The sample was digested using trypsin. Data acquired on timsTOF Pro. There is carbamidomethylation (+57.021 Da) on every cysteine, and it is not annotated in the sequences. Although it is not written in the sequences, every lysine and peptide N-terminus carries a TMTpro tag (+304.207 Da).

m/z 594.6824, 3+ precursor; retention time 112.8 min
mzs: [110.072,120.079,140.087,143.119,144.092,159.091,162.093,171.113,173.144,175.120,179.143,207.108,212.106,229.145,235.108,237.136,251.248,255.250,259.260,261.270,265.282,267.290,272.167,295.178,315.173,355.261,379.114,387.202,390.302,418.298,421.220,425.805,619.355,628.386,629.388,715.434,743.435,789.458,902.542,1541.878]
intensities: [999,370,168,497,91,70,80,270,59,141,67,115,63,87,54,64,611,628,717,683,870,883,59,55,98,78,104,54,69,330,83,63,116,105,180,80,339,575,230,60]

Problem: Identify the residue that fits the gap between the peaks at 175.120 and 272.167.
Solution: The residue mass of proline (P) is 97.053, which matches the gap of 97.047.

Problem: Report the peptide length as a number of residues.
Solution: 13 residues.

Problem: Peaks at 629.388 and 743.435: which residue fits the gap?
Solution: Gap of 114.047 observed, consistent with residue mass 114.043 for asparagine (N).

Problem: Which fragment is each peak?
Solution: 175.120 (y_1 +R); 272.167 (y_2 +P); 619.355 (y_5 +SFI); 789.458 (y_7 +GI); 902.542 (y_8 +I); 418.298 (b_1 +L); 629.388 (b_3 +PN); 743.435 (b_4 +N); 390.302 (a_1); 110.072 (Imm-H); 120.079 (Imm-F)

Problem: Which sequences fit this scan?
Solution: LPNNHIGISFIPR (0.99)

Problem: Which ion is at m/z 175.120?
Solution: The peak at m/z 175.120 belongs to y_1, i.e. the last residue (R), charge 1+.

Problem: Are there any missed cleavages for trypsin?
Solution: Missed cleavages: none.

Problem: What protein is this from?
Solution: Filamin, beta (Flnb, G3HFM4), residues 1957 to 1969; it is shared, with other genes numbering 1.

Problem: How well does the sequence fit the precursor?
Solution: The calculated m/z comes out at 594.6830, for an error of -1.1 ppm.